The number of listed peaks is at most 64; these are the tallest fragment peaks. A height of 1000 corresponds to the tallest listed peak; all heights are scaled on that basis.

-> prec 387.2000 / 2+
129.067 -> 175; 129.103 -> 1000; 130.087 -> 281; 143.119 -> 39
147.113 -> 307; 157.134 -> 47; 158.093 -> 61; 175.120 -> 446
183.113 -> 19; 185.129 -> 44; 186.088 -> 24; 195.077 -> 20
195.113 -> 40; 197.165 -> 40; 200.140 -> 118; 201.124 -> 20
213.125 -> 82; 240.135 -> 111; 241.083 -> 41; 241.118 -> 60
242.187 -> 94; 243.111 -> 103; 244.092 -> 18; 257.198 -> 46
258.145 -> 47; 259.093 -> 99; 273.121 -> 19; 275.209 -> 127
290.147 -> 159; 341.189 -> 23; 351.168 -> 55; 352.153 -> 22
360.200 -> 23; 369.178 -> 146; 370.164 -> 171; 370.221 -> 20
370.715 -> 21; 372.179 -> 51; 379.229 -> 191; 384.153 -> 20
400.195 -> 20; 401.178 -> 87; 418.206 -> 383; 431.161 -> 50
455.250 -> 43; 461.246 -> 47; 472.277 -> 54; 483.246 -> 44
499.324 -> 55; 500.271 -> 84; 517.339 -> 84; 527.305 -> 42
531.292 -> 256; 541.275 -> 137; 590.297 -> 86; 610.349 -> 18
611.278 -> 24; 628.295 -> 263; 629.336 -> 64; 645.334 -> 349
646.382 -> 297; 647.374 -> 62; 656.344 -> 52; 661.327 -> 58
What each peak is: y1 175.12 | y3 418.21 | y5 645.33 | y4 531.29 | b2 129.07 | y2 290.15 | b3 243.11 | y3-NH3 401.18 | y1-NH3 158.09 | y3-H2O 400.20 | y2-NH3 273.12
Best hit: GANLQDR
ID confidence: 99%
Competing matches: n/a
Modifications: none
Intensity explained: 29%
Backbone bonds with an ion: 5 of 6
Order not fixed by the main ion series: G1-A2

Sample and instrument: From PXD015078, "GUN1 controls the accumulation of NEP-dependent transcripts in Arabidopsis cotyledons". The sample derives from Arabidopsis thaliana. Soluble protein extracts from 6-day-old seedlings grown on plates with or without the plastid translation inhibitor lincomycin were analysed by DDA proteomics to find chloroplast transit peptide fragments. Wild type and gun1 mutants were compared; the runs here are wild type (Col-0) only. Conditions of this sample: strain: Col-0; genotype: wild type; material: seedlings (cotyledons); treatment: lincomycin; time: 6 days after sowing; extract: soluble protein fraction. Enzyme used for proteolysis: trypsin. Spectrometer: Q Exactive.